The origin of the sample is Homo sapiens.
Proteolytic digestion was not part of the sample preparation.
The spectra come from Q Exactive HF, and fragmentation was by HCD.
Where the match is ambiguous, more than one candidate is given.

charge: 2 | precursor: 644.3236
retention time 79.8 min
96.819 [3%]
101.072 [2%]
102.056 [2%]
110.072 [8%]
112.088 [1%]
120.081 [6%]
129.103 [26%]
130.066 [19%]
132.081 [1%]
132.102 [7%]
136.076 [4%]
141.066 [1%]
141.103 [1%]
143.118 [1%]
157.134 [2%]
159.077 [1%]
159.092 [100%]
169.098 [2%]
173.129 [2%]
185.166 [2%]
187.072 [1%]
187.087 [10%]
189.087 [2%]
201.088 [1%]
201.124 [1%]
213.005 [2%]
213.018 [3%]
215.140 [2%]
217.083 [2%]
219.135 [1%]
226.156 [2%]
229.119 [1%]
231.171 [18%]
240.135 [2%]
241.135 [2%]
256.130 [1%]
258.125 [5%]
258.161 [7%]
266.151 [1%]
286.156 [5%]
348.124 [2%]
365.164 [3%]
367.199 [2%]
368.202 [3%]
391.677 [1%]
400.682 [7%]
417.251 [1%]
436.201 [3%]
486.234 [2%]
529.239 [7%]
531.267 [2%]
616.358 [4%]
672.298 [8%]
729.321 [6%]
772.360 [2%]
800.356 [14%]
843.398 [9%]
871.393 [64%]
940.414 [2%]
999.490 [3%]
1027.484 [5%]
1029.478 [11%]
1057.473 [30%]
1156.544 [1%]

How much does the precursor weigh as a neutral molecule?
M = (m/z − 1.00728) × 2 = 1286.633 Da.

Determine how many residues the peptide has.
A total of 12 residues.

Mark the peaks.
immonium E 102.056, immonium R-NH3 112.088, y1 132.102, internal-AD-CO 159.077, immonium W 159.092, internal-AD 187.072, internal-EA 201.088, y2 231.171, internal-AW 258.125, b2 286.156, b7(2+) 365.164, b8-H2O(2+) 391.677, b8(2+) 400.682, y3 417.251, b9(2+) 436.201, b4 486.234, b10(2+) 529.239, b6 672.298, b7 729.321, a8 772.360, b8 800.356, a9 843.398, b9 871.393, a10 1029.478, b10 1057.473, b11 1156.544

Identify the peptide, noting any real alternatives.
REAEADGAAWVL
Estimated confidence: 99%

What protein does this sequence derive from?
Programmed cell death protein 7 (PDCD7, Q8N8D1), residues 196 to 207.

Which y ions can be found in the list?
y1, y2 and y3.

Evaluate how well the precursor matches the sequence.
By calculation the m/z is 644.3200, which means an error of +5.5 ppm.